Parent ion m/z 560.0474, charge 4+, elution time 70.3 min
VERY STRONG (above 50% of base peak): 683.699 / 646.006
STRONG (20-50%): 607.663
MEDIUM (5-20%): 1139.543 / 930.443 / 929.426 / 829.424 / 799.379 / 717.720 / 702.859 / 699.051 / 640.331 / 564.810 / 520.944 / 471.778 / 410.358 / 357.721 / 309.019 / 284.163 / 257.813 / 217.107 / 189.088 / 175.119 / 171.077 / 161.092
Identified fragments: a2 at 161.092, b2-H2O at 171.077, y1 at 175.119, b2 at 189.088, b3-H2O at 284.163, y6^2+ at 357.721, y8^2+ at 471.778, y13^3+ at 520.944, y10^2+ at 564.810, y15^3+ at 607.663, y16^3+ at 646.006, y17^3+ at 683.699, y12^2+ at 702.859
Plausible peptides:
1) STLDFIRFEGEVENRGLVR (99%)
PTMs: none
Chemical formula: C98H157N29O31
Calculated mass: 2236.1600 Da
Explained intensity: 77%
Backbone bonds with an ion: 9 of 18
From protein: A-kinase anchoring protein 17A (Akap17a, A0AAA9WW07)
Location: 74-92
Measured neutral mass: 2236.160 Da

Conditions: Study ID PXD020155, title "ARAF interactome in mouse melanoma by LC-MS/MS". The sample was prepared from Mus musculus. The sample: strain: NRAS-mutated mouse melanoma cells; material: cultured melanoma cells; medium: HAM F-12 with 10% fetal bovine serum; extract: anti-ARAF immunoprecipitation, on-bead tryptic digest. The proteins were cleaved with trypsin. MS instrument: Q Exactive HF-X | fragmentation: HCD.